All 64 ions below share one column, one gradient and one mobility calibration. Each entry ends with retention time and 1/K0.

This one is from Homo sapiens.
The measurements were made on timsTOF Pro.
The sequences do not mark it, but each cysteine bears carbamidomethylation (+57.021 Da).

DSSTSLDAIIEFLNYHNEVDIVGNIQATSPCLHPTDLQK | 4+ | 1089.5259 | 104.9 min | 1.024
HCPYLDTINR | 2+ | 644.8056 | 33.8 min | 0.937
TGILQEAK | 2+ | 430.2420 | 26.6 min | 0.790
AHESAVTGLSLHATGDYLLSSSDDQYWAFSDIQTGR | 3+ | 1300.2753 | 84.7 min | 1.179
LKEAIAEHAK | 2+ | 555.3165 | 11.5 min | 0.914
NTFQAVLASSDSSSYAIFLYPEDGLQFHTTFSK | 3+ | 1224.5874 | 101.1 min | 1.162
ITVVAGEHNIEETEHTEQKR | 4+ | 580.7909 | 30.3 min | 0.845
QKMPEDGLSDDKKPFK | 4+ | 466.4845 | 28.7 min | 0.783
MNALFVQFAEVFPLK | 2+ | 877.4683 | 106.1 min | 1.121
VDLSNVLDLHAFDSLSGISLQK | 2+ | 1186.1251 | 101.2 min | 1.321
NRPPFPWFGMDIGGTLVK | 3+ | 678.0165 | 90.5 min | 0.897
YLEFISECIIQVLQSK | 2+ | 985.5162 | 106.2 min | 1.195
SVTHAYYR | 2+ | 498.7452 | 13.7 min | 0.867
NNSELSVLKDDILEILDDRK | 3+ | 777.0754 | 95.9 min | 1.021
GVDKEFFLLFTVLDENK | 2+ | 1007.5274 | 103.5 min | 1.228
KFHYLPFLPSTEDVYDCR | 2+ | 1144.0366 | 70.0 min | 1.229
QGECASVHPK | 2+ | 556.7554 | 0.9 min | 0.871
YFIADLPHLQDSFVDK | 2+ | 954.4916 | 79.5 min | 1.177
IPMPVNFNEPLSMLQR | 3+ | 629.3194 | 92.2 min | 0.890
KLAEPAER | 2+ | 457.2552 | 8.2 min | 0.815
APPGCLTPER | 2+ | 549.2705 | 28.1 min | 0.891
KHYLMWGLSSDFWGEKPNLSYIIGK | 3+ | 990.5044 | 87.1 min | 1.075
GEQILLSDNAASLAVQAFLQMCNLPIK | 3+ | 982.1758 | 111.6 min | 1.147
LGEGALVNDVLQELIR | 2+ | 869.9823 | 105.0 min | 1.105
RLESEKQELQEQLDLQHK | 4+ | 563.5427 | 38.3 min | 0.878
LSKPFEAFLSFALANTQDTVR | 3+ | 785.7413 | 98.1 min | 0.927
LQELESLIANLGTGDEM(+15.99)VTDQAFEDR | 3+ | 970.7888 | 97.6 min | 1.033
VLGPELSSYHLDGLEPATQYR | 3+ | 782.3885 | 70.0 min | 0.966
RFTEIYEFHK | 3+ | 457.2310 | 37.9 min | 0.777
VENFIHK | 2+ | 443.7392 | 21.6 min | 0.791
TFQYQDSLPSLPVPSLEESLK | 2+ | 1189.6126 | 92.9 min | 1.291
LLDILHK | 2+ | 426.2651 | 44.0 min | 0.802
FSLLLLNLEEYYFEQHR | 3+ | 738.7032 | 102.6 min | 0.974
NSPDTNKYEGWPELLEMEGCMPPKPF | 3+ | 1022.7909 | 93.1 min | 1.047
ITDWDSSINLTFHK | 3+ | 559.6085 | 63.8 min | 0.863
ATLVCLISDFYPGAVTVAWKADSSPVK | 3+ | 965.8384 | 99.9 min | 1.082
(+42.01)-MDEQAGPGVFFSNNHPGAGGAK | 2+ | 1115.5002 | 64.5 min | 1.231
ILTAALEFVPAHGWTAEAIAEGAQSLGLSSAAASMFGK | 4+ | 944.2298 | 107.3 min | 1.102
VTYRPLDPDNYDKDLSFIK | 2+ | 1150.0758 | 68.4 min | 1.269
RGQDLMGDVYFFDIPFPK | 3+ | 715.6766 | 98.7 min | 0.899
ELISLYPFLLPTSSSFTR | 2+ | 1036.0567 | 104.7 min | 1.209
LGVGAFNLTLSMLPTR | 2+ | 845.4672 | 97.1 min | 1.120
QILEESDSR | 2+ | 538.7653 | 24.3 min | 0.882
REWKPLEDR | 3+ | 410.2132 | 22.6 min | 0.761
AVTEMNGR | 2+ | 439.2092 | 12.8 min | 0.773
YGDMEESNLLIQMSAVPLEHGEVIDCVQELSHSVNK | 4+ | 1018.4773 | 97.6 min | 1.195
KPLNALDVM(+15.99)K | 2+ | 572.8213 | 28.2 min | 0.911
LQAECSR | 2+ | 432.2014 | 3.6 min | 0.783
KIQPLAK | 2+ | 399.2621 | 8.2 min | 0.797
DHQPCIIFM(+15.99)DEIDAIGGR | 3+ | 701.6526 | 76.4 min | 0.889
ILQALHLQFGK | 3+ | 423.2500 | 58.4 min | 0.815
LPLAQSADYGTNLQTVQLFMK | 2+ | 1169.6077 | 87.9 min | 1.309
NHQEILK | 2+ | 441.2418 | 3.8 min | 0.823
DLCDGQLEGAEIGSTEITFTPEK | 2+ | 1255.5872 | 78.2 min | 1.311
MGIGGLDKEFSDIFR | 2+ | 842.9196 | 83.5 min | 1.157
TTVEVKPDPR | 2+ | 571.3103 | 22.3 min | 0.935
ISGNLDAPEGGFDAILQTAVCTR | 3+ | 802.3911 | 89.6 min | 1.074
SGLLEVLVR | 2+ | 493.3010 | 70.7 min | 0.848
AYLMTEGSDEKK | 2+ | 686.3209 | 24.4 min | 0.981
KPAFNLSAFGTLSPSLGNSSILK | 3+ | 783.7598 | 84.6 min | 0.973
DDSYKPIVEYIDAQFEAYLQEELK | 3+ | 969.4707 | 109.9 min | 1.031
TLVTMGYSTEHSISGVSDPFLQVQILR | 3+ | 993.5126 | 91.4 min | 1.145
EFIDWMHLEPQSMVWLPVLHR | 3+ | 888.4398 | 104.0 min | 1.011
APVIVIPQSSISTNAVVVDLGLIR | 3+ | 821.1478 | 103.1 min | 1.082